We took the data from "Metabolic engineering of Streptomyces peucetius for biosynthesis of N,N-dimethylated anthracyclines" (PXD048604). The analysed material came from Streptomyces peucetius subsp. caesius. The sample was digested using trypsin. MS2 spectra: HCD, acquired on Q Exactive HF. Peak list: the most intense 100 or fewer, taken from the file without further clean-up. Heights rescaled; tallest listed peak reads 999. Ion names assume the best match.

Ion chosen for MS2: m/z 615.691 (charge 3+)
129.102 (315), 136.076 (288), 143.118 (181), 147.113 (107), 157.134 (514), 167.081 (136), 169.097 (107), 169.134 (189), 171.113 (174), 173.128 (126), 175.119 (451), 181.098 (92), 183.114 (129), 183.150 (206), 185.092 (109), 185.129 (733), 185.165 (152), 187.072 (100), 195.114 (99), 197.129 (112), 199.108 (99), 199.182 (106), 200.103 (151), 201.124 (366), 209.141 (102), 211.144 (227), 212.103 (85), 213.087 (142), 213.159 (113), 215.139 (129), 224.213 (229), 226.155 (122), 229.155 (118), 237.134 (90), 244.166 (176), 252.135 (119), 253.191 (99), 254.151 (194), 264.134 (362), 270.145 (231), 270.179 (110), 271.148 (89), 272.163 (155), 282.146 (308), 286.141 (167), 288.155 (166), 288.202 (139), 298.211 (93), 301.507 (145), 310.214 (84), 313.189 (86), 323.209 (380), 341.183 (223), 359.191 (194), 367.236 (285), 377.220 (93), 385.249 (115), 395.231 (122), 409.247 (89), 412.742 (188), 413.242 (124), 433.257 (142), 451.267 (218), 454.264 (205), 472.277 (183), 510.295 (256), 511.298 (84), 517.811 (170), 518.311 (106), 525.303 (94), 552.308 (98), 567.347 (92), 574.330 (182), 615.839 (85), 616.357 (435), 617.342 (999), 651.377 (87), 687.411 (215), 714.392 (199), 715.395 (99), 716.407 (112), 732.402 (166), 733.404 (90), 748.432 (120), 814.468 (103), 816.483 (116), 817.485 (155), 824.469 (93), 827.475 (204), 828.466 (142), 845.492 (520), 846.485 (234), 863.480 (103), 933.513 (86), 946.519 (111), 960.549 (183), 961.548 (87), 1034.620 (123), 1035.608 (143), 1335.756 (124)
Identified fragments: 229.155 y2 | 510.295 y5 | 960.549 y9 | 185.129 b2 | 298.211 b3 | 385.249 b4 | 472.277 b5 | 1335.756 b13 | 211.144 y2-H2O | 395.231 y4-H2O | 748.432 y7-H2O | 845.492 y8-H2O | 846.485 y8-NH3 | 367.236 b4-H2O | 454.264 b5-H2O | 567.347 b6-H2O | 157.134 a2 | 254.151 int ALS-H2O | 264.134 int PPS-H2O | 270.145 int LSS-H2O | 272.163 int ALS | 282.146 int PPS | 288.155 int LSS | 313.189 int LAQ | 323.209 int PPK | 359.191 int ALSS | 451.267 int PPKQ | 271.148 int LSS-H2O isotope | 511.298 y5 isotope | 961.548 y9 isotope
Candidate: LALSSLAQTPPKQPPSLP (prob. 0.90)
Formula: C84H141N21O25; Matched intensity: 37%; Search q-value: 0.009; Observed mass: 1844.051 Da; Order not shown by the fragments: L1-A2, L6-T9, P10-Q13, P14-S16, L17-P18